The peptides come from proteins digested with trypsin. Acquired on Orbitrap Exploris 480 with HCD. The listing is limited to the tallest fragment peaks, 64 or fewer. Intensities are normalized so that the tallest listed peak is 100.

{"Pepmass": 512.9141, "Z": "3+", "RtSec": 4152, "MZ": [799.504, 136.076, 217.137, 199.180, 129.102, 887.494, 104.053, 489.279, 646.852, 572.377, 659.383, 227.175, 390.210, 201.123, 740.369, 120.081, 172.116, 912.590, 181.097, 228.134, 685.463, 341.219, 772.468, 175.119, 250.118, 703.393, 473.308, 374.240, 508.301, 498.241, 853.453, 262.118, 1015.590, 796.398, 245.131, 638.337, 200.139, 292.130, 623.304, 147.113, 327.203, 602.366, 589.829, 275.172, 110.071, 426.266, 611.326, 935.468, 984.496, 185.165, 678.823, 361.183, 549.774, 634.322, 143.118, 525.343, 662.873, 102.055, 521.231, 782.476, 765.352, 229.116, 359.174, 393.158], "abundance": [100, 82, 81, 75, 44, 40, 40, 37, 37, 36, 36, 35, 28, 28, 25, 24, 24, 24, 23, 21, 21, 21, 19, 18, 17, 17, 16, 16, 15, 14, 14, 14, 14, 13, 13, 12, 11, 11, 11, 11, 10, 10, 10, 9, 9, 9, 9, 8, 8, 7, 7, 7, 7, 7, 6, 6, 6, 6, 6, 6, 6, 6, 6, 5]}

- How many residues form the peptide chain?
  A total of 12 residues.

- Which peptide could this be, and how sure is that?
  1. YQFNMIELHADR (prob. 99%)

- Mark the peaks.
  136.076: imm(Y), 104.053: imm(M), 740.369: y6, 120.081: imm(F), 181.097: y3^2, 175.119: y1, 498.241: y4, 853.453: y7, 292.130: b2, 623.304: y10^2, 110.071: imm(H), 611.326: y5, 984.496: y8, 678.823: y11-17^2, 361.183: y3, 549.774: y9^2, 102.055: imm(E), 393.158: internal FNM
Likely co-fragmented peptide: MINYKDLGLVNTR [z=3] - 245.131: b2, 359.174: b3, 390.210: y3, 489.279: y4, 602.366: y5, 659.383: y6, 772.468: y7, 887.494: y8, 935.468: b8, 1015.590: y9